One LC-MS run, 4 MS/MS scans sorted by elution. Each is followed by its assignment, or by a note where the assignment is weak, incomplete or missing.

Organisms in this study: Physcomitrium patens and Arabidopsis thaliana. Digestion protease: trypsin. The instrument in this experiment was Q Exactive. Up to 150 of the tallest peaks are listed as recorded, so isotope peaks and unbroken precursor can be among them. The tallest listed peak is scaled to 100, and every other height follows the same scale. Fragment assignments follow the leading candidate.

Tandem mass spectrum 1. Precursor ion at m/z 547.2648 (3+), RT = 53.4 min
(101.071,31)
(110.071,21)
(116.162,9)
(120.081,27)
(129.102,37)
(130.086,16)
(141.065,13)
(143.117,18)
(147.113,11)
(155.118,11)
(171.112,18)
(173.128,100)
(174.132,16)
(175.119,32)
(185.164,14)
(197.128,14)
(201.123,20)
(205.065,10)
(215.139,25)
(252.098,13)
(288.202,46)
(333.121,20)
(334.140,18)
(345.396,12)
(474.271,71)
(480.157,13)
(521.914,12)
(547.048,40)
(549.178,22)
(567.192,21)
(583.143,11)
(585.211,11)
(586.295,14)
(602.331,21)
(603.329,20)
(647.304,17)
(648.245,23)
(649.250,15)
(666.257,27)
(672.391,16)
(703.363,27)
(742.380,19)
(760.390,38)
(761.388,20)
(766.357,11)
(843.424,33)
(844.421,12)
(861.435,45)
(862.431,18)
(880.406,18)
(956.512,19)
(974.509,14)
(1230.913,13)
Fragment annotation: 175.119: y1, 288.202: y2, 474.271: y4, 602.331: y5, 703.363: y6, 760.390: y7, 861.435: y8, 974.509: y9, 205.065: b2, 333.121: b3, 480.157: b4, 567.192: b5, 666.257: b6, 880.406: b8, 742.380: y7-H2O, 843.424: y8-H2O, 956.512: y9-H2O, 141.065: b2-CH4SO, 549.178: b5-H2O, 648.245: b6-H2O, 197.128: int(LT-H2O), 215.139: int(LT), 334.140: int(M(+15.99)SV), 101.071: immonium Q, 649.250: b6-H2O M+1, 761.388: y7 M+1, 844.421: y8-H2O M+1, 862.431: y8 M+1
First choice: M(+15.99)GQM(+15.99)SVLTGTQGEIR 0.99
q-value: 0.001

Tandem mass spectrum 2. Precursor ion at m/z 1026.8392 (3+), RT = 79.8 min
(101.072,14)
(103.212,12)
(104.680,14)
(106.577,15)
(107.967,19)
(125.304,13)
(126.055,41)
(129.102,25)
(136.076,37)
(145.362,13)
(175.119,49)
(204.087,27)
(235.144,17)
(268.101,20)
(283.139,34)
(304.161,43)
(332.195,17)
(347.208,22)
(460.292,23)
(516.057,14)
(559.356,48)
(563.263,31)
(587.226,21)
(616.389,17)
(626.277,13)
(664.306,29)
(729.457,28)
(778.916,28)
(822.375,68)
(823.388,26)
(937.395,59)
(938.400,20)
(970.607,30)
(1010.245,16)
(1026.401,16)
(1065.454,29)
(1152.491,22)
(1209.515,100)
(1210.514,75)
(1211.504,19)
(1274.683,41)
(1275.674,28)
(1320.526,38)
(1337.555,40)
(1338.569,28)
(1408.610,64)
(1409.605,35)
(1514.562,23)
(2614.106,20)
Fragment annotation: 175.119: y1, 304.161: y2, 563.263: y4, 664.306: y5, 822.375: y7, 937.395: y8, 1065.454: y9, 1152.491: y10, 1209.515: y11, 1337.555: y12, 1408.610: y13, 347.208: b3, 460.292: b4, 559.356: b5, 616.389: b6, 729.457: b7, 970.607: b10, 1274.683: b13, 778.916: b16 2+, 1320.526: y12-NH3, 283.139: int(PNA), 332.195: int(FAL), 101.072: immonium Q, 938.400: y8 M+1, 1210.514: y11 M+1, 1338.569: y12 M+1, 1409.605: y13 M+1
First choice: KFALVGIGAIGC(+57.02)SPNALAQGSQDGTTC(+57.02)VER isolated at M+1 0.90

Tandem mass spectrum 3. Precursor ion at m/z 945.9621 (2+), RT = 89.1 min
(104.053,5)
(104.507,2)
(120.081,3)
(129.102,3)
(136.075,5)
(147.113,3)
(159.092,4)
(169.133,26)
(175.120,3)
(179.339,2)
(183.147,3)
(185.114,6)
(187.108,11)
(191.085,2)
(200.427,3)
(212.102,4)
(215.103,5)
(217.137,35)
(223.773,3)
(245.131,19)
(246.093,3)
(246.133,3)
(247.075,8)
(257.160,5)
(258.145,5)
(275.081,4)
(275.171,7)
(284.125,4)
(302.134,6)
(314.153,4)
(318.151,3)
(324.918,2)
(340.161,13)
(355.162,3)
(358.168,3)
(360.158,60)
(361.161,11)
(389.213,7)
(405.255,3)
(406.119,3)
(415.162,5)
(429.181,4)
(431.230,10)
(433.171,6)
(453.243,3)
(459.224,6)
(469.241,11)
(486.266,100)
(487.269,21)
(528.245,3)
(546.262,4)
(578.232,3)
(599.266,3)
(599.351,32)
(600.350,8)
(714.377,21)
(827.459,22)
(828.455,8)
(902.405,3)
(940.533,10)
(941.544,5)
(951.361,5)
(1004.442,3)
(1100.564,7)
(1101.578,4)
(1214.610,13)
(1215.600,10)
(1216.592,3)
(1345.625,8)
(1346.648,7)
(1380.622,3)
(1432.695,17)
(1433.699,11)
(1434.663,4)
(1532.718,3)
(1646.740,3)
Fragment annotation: 147.113: y1, 275.171: y2, 389.213: y3, 486.266: y4, 599.351: y5, 714.377: y6, 827.459: y7, 940.533: y8, 1100.564: y9, 1214.610: y10, 1432.695: y12, 245.131: b2, 360.158: b3, 459.224: b4, 546.262: b5, 951.361: b8, 129.102: y1-H2O, 257.160: y2-H2O, 258.145: y2-NH3, 469.241: y4-NH3, 528.245: b5-H2O, 217.137: a2, 431.230: a4, 187.108: int(VS), 212.102: int(PN), 215.103: int(DV), 247.075: int(MD), 275.081: int(NC(+57.02)), 284.125: int(DVS-H2O), 302.134: int(DVS), 340.161: int(PNQ), 406.119: int(MNC(+57.02)), 433.171: int(MDVS), 453.243: int(LPNQ), 104.053: immonium M, 246.133: b2 M+1, 361.161: b3 M+1, 487.269: y4 M+1, 600.350: y5 M+1, 828.455: y7 M+1, 941.544: y8 M+1, 1433.699: y12 M+1
First choice: IMDVSMNC(+57.02)ILDLPNQK 0.99
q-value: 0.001

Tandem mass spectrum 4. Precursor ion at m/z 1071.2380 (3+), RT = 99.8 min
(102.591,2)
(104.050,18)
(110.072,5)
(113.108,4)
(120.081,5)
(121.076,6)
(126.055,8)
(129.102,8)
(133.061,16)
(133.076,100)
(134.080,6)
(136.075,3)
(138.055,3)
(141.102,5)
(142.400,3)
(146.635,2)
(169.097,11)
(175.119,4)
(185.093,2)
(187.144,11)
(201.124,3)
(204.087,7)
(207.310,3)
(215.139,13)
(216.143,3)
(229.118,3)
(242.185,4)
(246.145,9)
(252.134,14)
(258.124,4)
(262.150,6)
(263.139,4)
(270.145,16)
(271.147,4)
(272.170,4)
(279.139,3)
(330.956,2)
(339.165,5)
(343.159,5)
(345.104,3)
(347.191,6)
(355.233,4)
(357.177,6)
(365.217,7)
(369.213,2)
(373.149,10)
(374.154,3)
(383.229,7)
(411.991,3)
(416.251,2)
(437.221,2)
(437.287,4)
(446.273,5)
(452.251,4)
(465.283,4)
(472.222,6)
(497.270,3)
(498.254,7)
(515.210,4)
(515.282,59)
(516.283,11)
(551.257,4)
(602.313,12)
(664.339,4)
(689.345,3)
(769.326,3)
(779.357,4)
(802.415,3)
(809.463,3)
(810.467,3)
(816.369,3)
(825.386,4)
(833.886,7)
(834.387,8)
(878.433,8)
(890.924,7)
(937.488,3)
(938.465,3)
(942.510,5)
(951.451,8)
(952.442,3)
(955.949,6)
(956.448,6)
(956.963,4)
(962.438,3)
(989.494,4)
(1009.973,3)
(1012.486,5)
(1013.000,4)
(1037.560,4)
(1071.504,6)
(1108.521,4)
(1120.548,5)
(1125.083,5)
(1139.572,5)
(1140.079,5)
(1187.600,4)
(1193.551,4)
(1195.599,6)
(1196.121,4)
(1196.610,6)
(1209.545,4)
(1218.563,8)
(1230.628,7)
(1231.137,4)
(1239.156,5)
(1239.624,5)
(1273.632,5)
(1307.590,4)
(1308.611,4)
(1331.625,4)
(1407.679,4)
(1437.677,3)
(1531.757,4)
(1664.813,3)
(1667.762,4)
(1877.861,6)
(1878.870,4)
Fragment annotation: nothing assigned
First choice: not identified